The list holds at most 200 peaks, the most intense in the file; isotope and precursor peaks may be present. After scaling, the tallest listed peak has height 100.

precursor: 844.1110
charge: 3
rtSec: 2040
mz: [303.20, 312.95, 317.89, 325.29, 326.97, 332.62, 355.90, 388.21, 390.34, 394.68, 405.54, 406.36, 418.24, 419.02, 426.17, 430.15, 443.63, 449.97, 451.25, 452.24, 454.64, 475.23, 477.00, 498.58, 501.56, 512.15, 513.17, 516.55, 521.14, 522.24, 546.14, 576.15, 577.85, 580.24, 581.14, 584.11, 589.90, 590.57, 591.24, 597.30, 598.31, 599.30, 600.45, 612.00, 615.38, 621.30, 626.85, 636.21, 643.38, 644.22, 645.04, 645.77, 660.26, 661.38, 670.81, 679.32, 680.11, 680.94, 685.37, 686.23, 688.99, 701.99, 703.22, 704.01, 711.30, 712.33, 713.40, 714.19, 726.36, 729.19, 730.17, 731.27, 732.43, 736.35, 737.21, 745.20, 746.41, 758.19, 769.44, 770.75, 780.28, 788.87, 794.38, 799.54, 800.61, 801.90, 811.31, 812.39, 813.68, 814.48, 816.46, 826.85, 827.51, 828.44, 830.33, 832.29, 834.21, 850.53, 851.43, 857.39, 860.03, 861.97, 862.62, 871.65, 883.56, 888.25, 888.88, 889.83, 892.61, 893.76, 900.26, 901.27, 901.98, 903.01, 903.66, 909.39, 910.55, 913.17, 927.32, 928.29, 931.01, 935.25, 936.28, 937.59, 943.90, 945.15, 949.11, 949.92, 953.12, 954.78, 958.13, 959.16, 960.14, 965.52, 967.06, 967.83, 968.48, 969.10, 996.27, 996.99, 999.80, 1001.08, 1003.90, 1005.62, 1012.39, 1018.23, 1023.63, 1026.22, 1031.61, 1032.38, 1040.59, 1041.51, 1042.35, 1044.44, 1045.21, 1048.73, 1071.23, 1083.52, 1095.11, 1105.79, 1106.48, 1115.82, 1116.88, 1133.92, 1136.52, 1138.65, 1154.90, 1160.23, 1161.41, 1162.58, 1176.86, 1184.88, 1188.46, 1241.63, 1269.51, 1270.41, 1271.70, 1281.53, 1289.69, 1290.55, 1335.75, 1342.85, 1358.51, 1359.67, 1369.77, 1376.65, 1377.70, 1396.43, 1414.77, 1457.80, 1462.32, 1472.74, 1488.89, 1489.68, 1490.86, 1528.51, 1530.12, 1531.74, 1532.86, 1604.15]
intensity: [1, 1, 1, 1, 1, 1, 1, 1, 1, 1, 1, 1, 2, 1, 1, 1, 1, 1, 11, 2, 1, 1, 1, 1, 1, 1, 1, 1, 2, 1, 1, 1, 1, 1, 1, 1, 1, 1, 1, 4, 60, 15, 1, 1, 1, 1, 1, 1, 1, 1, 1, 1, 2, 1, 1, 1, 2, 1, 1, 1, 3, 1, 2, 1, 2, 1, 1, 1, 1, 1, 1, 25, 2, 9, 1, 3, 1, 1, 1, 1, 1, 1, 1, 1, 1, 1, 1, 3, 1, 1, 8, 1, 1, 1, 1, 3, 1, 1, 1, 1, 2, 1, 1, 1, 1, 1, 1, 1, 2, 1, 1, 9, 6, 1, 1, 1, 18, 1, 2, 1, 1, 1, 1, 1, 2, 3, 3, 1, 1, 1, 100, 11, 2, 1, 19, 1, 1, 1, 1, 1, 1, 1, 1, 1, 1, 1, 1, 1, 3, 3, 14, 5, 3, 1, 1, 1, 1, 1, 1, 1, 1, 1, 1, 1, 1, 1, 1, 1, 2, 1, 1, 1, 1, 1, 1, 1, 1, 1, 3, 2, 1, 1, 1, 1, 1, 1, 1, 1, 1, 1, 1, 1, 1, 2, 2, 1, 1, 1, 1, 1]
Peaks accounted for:
451.25: y1 +K(itraq8)
598.31: y2 +F
711.30: y3 +I
812.39: y4 +T
927.32: y5 +D
521.14: b2 +(itraq8)-TD
731.27: b4 +PI
1289.69: b9
688.99: b10 2+ +S
1489.68: b11 +I
745.20: b11 2+
910.55: b14 2+ +NDT
967.06: b15 2+ +I
1040.59: b16 2+ +F
736.35: b11-H2O 2+
901.27: b14-H2O 2+
958.13: b15-H2O 2+
1031.61: b16-H2O 2+
452.24: y1 isotope
522.24: b2 isotope
599.30: y2 isotope
712.33: y3 isotope
732.43: b4 isotope
928.29: y5 isotope
1290.55: b9 isotope
1490.86: b11 isotope
Call: (itraq8)-TDPIGDEEQSINDTIFK(itraq8)
ID confidence: almost certain, 99%
Alternative assignments: nothing close
Elemental formula: C96[13C]14H176N26[15N]2O39
Monoisotopic mass: 2529.3060 Da
Precursor mass error: +2.0 ppm
Share of listed intensity explained: 68%
Bond coverage: 10 of 16
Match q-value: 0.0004
Species: Saccharomyces cerevisiae
Observed mass: 2529.311 Da
Order not fixed by the main ion series: T1-D2, P3-I4, G5-Q9

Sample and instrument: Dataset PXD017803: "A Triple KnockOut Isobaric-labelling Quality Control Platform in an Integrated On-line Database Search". The sample was obtained from Saccharomyces cerevisiae. Digestion protease: trypsin. Fragmented using CID. Fragment masses are of low resolution, good to about 0.5 m/z.